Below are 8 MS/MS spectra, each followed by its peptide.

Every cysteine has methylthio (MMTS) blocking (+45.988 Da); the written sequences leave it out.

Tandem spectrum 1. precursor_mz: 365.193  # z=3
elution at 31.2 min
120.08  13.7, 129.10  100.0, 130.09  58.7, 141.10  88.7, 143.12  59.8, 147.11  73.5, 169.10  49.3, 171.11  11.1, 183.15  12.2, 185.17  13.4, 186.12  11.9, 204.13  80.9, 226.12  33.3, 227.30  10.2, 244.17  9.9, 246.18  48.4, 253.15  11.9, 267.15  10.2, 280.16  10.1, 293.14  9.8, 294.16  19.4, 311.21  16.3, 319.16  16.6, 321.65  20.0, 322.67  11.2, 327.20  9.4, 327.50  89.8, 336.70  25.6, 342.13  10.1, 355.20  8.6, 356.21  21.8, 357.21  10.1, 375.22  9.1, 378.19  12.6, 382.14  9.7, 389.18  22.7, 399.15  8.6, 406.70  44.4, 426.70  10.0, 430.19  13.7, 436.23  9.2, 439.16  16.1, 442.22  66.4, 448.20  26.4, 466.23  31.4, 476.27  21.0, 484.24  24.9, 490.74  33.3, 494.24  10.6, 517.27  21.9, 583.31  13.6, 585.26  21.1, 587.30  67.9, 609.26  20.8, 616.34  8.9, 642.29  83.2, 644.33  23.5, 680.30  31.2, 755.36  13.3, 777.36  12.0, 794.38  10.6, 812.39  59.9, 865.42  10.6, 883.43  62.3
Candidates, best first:
  IPAGIGHEDGK, 99%
Calculated monoisotopic mass: 1092.5564 Da
Bond coverage: 10 of 10
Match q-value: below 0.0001
Measured neutral mass: 1092.557 Da
Marked peaks:
| m/z | ion |
|---|---|
| 147.11 | y1 |
| 204.13 | y2 |
| 319.16 | y3 |
| 448.20 | y4 |
| 585.26 | y5 |
| 293.14 | y5^2+ |
| 642.29 | y6 |
| 321.65 | y6^2+ |
| 378.19 | y7^2+ |
| 812.39 | y8 |
| 406.70 | y8^2+ |
| 883.43 | y9 |
| 442.22 | y9^2+ |
| 490.74 | y10^2+ |
| 327.50 | y10^3+ |
| 129.10 | y1-H2O |
| 130.09 | y1-NH3 |
| 186.12 | y2-H2O |
| 430.19 | y4-H2O |
| 794.38 | y8-H2O |
| 865.42 | y9-H2O |
| 183.15 | a2 |
| 141.10 | internal-PA-CO |
| 143.12 | internal-GI-CO |
| 169.10 | internal-PA |
| 171.11 | internal-GI |
| 226.12 | internal-PAG |
| 382.14 | internal-HED |
| 439.16 | internal-GHED |

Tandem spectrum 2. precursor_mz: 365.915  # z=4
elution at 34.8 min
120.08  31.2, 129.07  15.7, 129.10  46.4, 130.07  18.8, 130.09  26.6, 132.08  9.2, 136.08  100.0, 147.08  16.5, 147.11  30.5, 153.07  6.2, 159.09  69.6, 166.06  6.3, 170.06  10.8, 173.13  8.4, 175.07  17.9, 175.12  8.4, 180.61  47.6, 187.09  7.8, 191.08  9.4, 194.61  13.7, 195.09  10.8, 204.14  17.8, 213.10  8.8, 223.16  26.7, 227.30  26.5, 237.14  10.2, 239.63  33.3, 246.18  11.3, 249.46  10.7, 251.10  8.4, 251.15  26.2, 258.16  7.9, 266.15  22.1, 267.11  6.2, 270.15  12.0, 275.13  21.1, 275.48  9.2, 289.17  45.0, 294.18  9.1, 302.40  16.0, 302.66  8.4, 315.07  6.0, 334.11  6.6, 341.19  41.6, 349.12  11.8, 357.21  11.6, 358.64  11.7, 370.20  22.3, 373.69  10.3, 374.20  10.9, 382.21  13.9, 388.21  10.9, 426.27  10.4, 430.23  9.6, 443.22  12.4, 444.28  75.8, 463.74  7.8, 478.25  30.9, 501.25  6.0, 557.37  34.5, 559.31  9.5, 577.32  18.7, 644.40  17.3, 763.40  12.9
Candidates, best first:
  NSM[Oxidation]ADYWVHHGK, 99%
Calculated monoisotopic mass: 1459.6303 Da
Bond coverage: 8 of 11
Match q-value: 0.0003
Measured neutral mass: 1459.631 Da
Marked peaks:
| m/z | ion |
|---|---|
| 147.11 | y1 |
| 204.14 | y2 |
| 341.19 | y3 |
| 478.25 | y4 |
| 239.63 | y4^2+ |
| 577.32 | y5 |
| 289.17 | y5^2+ |
| 763.40 | y6 |
| 382.21 | y6^2+ |
| 463.74 | y7^2+ |
| 349.12 | b3 |
| 129.10 | y1-H2O |
| 130.09 | y1-NH3 |
| 373.69 | y6-NH3^2+ |
| 334.11 | internal-M[Oxidation]AD |
| 374.20 | internal-VHH |
| 136.08 | immonium Y |
| 159.09 | immonium W |

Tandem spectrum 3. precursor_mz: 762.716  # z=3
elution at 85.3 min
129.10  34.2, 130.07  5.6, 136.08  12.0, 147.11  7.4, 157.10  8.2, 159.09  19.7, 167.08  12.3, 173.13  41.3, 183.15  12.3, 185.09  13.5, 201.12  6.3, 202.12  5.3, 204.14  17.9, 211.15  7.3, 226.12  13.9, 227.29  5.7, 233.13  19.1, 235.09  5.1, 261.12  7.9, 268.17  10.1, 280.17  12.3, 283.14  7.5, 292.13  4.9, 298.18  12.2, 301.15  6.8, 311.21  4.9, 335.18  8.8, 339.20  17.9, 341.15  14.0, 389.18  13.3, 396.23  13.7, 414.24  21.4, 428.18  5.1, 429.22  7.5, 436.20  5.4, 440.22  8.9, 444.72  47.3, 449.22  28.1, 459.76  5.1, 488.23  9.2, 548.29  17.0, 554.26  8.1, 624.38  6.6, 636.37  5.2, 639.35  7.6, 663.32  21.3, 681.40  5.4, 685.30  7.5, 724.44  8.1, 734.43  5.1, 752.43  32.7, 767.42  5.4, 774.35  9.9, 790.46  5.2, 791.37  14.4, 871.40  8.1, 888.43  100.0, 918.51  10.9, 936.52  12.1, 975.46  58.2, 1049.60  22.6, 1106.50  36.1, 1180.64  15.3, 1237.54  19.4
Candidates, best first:
  GDKLPLGAPSLMMSPQDVNMGK, 99%
Calculated monoisotopic mass: 2285.1218 Da
Bond coverage: 17 of 21
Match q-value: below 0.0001
Measured neutral mass: 2285.126 Da
Marked peaks:
| m/z | ion |
|---|---|
| 147.11 | y1 |
| 204.14 | y2 |
| 335.18 | y3 |
| 449.22 | y4 |
| 548.29 | y5 |
| 663.32 | y6 |
| 791.37 | y7 |
| 888.43 | y8 |
| 444.72 | y8^2+ |
| 975.46 | y9 |
| 488.23 | y9^2+ |
| 1106.50 | y10 |
| 1237.54 | y11 |
| 301.15 | b3 |
| 414.24 | b4 |
| 624.38 | b6 |
| 681.40 | b7 |
| 752.43 | b8 |
| 936.52 | b10 |
| 1049.60 | b11 |
| 1180.64 | b12 |
| 129.10 | y1-H2O |
| 774.35 | y7-NH3 |
| 871.40 | y8-NH3 |
| 436.20 | y8-NH3^2+ |
| 283.14 | b3-H2O |
| 396.23 | b4-H2O |
| 918.51 | b10-H2O |
| 459.76 | b10-H2O^2+ |
| 724.44 | a8 |
| 157.10 | internal-PS-CO |
| 167.08 | internal-PS-H2O |
| 173.13 | internal-SL-CO |
| 183.15 | internal-LP-CO |
| 185.09 | internal-PS |
| 201.12 | internal-SL |
| 211.15 | internal-LP |
| 226.12 | internal-PQ |
| 268.17 | internal-PLG |
| 280.17 | internal-PSL-H2O |
| 298.18 | internal-PSL |
| 339.20 | internal-PLGA |
| 341.15 | internal-PQD |
| 428.18 | internal-SPQD |
| 429.22 | internal-PSLM |
| 440.22 | internal-PQDV |
| 554.26 | internal-PQDVN |
| 685.30 | internal-PQDVNM |

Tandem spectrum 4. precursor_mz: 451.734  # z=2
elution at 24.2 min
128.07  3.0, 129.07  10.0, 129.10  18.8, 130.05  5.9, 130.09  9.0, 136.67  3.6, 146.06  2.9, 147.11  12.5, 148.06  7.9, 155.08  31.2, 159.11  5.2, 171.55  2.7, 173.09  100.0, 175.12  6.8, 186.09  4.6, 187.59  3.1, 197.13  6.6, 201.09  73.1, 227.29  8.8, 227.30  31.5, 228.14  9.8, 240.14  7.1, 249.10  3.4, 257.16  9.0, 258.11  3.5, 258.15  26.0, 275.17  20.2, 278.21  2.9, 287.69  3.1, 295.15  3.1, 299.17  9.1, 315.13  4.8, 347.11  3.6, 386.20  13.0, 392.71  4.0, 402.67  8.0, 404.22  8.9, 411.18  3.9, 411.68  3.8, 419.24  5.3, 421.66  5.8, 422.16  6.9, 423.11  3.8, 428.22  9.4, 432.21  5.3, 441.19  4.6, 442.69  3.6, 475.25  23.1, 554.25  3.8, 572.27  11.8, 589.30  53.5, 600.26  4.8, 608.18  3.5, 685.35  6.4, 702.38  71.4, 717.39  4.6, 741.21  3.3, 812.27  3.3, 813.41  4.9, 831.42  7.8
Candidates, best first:
  AELNAEQK, 99%
Calculated monoisotopic mass: 901.4505 Da
Bond coverage: 7 of 7
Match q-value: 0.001
Organism: Arabidopsis thaliana
Measured neutral mass: 901.453 Da
Marked peaks:
| m/z | ion |
|---|---|
| 147.11 | y1 |
| 275.17 | y2 |
| 404.22 | y3 |
| 475.25 | y4 |
| 589.30 | y5 |
| 295.15 | y5^2+ |
| 702.38 | y6 |
| 831.42 | y7 |
| 201.09 | b2 |
| 428.22 | b4 |
| 129.10 | y1-H2O |
| 130.09 | y1-NH3 |
| 257.16 | y2-H2O |
| 258.15 | y2-NH3 |
| 386.20 | y3-H2O |
| 572.27 | y5-NH3 |
| 685.35 | y6-NH3 |
| 813.41 | y7-H2O |
| 173.09 | a2 |
| 186.09 | internal-NA |
| 228.14 | internal-LN |
| 258.11 | internal-EQ |
| 299.17 | internal-LNA |
| 315.13 | internal-NAE |

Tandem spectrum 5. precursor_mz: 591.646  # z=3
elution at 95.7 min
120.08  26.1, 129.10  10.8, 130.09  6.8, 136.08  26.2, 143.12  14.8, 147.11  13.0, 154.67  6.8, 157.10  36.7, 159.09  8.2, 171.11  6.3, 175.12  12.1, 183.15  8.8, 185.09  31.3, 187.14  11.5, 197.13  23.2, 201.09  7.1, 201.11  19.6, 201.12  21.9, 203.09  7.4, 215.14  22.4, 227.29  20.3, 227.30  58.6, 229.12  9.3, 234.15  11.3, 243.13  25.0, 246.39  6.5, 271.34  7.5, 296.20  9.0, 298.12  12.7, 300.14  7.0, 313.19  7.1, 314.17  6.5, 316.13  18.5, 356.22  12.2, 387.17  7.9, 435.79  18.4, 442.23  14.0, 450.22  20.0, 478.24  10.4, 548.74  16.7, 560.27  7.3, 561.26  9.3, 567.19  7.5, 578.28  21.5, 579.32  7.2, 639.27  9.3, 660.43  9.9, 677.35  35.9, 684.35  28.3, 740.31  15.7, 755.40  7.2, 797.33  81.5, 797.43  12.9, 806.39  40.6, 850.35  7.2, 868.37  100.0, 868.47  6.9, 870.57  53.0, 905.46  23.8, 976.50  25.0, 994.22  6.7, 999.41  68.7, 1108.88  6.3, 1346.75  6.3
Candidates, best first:
  LEIAQEIAVEVQSESK, 99%
Calculated monoisotopic mass: 1771.9204 Da
Bond coverage: 11 of 15
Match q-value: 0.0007
Measured neutral mass: 1771.916 Da
Marked peaks:
| m/z | ion |
|---|---|
| 147.11 | y1 |
| 234.15 | y2 |
| 450.22 | y4 |
| 578.28 | y5 |
| 677.35 | y6 |
| 806.39 | y7 |
| 905.46 | y8 |
| 976.50 | y9 |
| 243.13 | b2 |
| 356.22 | b3 |
| 684.35 | b6 |
| 797.43 | b7 |
| 868.47 | b8 |
| 129.10 | y1-H2O |
| 130.09 | y1-NH3 |
| 560.27 | y5-H2O |
| 561.26 | y5-NH3 |
| 215.14 | a2 |
| 313.19 | internal-IAQ |
| 314.17 | internal-EIA |
| 442.23 | internal-EIAQ |

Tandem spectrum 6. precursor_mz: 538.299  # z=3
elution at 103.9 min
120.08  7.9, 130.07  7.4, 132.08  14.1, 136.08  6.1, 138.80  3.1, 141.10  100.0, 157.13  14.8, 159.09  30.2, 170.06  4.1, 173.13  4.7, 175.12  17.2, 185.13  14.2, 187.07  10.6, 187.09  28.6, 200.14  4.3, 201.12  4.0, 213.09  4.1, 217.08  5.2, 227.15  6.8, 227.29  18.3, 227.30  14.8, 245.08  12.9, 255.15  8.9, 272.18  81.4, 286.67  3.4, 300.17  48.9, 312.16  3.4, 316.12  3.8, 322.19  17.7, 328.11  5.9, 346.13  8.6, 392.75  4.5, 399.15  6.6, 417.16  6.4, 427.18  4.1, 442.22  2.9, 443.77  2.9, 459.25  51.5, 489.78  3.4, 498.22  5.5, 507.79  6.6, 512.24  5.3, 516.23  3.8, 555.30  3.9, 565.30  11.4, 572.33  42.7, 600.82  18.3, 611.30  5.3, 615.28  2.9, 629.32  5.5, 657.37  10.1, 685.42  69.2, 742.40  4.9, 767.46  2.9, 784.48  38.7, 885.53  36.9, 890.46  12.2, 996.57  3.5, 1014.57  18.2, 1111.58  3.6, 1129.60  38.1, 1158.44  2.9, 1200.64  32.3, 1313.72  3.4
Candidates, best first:
  LWLADETVLLHFR, 98%
Calculated monoisotopic mass: 1611.8773 Da
Bond coverage: 11 of 12
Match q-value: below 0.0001
Measured neutral mass: 1611.875 Da
Marked peaks:
| m/z | ion |
|---|---|
| 175.12 | y1 |
| 322.19 | y2 |
| 459.25 | y3 |
| 572.33 | y4 |
| 286.67 | y4^2+ |
| 685.42 | y5 |
| 784.48 | y6 |
| 392.75 | y6^2+ |
| 885.53 | y7 |
| 1014.57 | y8 |
| 507.79 | y8^2+ |
| 1129.60 | y9 |
| 565.30 | y9^2+ |
| 1200.64 | y10 |
| 600.82 | y10^2+ |
| 1313.72 | y11 |
| 657.37 | y11^2+ |
| 300.17 | b2 |
| 442.22 | y3-NH3 |
| 555.30 | y4-NH3 |
| 767.46 | y6-NH3 |
| 996.57 | y8-H2O |
| 272.18 | a2 |
| 157.13 | internal-LA-CO |
| 173.13 | internal-TV-CO |
| 185.13 | internal-LA |
| 187.07 | internal-AD |
| 201.12 | internal-TV |
| 217.08 | internal-DE-CO |
| 245.08 | internal-DE |
| 316.12 | internal-ADE |
| 328.11 | internal-DET-H2O |
| 346.13 | internal-DET |
| 417.16 | internal-ADET |
| 120.08 | immonium F |
| 159.09 | immonium W |

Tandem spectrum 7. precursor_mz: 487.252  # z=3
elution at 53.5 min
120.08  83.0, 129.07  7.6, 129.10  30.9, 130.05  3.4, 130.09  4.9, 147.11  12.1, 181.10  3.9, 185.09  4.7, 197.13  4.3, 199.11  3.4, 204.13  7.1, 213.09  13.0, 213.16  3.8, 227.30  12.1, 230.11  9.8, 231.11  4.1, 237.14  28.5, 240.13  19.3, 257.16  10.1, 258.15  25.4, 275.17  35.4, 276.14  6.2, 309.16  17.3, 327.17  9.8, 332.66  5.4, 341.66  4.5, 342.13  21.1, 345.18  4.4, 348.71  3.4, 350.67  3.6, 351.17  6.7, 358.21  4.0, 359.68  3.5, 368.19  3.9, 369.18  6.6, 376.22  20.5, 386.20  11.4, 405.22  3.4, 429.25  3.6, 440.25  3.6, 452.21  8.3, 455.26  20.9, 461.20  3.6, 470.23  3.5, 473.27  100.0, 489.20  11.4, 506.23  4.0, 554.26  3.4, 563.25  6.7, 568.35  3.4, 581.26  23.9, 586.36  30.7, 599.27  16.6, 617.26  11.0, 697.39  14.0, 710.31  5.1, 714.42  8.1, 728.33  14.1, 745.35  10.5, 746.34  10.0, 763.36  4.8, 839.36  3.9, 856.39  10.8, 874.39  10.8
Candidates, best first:
  EKPDEFQLPTQK, 99%
Calculated monoisotopic mass: 1458.7355 Da
Bond coverage: 9 of 11
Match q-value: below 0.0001
Measured neutral mass: 1458.734 Da
Marked peaks:
| m/z | ion |
|---|---|
| 147.11 | y1 |
| 275.17 | y2 |
| 376.22 | y3 |
| 473.27 | y4 |
| 237.14 | y4^2+ |
| 586.36 | y5 |
| 714.42 | y6 |
| 258.15 | b2 |
| 470.23 | b4 |
| 599.27 | b5 |
| 746.34 | b6 |
| 874.39 | b7 |
| 129.10 | y1-H2O |
| 130.09 | y1-NH3 |
| 257.16 | y2-H2O |
| 358.21 | y3-H2O |
| 455.26 | y4-H2O |
| 568.35 | y5-H2O |
| 697.39 | y6-NH3 |
| 348.71 | y6-H2O^2+ |
| 240.13 | b2-H2O |
| 452.21 | b4-H2O |
| 581.26 | b5-H2O |
| 728.33 | b6-H2O |
| 856.39 | b7-H2O |
| 181.10 | internal-PT-H2O |
| 185.09 | internal-PD-CO |
| 199.11 | internal-PT |
| 213.09 | internal-PD |
| 230.11 | internal-TQ |
| 276.14 | internal-FQ |
| 309.16 | internal-PTQ-H2O |
| 327.17 | internal-PTQ |
| 342.13 | internal-PDE |
| 440.25 | internal-QLPT |
| 489.20 | internal-PDEF |
| 617.26 | internal-PDEFQ |
| 120.08 | immonium F |

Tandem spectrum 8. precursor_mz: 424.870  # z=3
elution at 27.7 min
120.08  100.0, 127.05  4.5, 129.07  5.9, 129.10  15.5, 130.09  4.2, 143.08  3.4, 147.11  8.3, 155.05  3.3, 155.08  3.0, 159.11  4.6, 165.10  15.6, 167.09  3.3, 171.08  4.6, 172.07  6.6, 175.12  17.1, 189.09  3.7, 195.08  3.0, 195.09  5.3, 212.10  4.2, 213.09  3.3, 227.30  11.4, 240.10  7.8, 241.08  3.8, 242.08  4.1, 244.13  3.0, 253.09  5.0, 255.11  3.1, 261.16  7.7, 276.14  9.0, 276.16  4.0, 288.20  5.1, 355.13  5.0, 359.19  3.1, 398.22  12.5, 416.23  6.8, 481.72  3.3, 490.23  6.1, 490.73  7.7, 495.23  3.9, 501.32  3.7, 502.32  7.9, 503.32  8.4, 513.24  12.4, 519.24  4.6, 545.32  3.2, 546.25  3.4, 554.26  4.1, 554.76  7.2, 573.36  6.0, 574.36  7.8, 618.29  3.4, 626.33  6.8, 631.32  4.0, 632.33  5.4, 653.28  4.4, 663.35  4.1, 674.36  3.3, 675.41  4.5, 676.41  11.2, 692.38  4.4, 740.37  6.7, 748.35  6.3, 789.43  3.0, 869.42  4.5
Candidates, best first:
  FQQENLDHNK, 99%
Calculated monoisotopic mass: 1271.5895 Da
Bond coverage: 8 of 9
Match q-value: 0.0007
Measured neutral mass: 1271.588 Da
Marked peaks:
| m/z | ion |
|---|---|
| 147.11 | y1 |
| 261.16 | y2 |
| 398.22 | y3 |
| 513.24 | y4 |
| 626.33 | y5 |
| 740.37 | y6 |
| 869.42 | y7 |
| 276.14 | b2 |
| 129.10 | y1-H2O |
| 130.09 | y1-NH3 |
| 244.13 | y2-NH3 |
| 495.23 | y4-H2O |
| 490.23 | y8-H2O^2+ |
| 490.73 | y8-NH3^2+ |
| 554.26 | y9-H2O^2+ |
| 554.76 | y9-NH3^2+ |
| 253.09 | internal-DH |
| 120.08 | immonium F |

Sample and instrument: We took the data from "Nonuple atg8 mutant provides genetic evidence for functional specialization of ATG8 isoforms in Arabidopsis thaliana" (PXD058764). organism=Arabidopsis thaliana. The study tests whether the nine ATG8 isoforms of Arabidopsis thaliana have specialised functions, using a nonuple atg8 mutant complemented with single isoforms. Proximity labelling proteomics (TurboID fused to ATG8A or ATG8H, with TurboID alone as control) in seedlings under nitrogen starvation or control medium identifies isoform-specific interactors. Seedlings in ½ MS or nitrogen-free ½ MS overnight, 50 µM biotin 1 h; streptavidin pull-down, on-bead trypsin digestion; nanoLC C18 120 min gradient, Orbitrap Exploris 480 DDA with FAIMS (CV −45/−60/−75 V). Conditions of this sample: strain: Col-0; material: seedlings, 7-day-old; extract: streptavidin pull-down of biotinylated proteins, on-bead trypsin digest. Proteins were proteolysed with trypsin. Instrument = Orbitrap Exploris 480; fragmentation = HCD.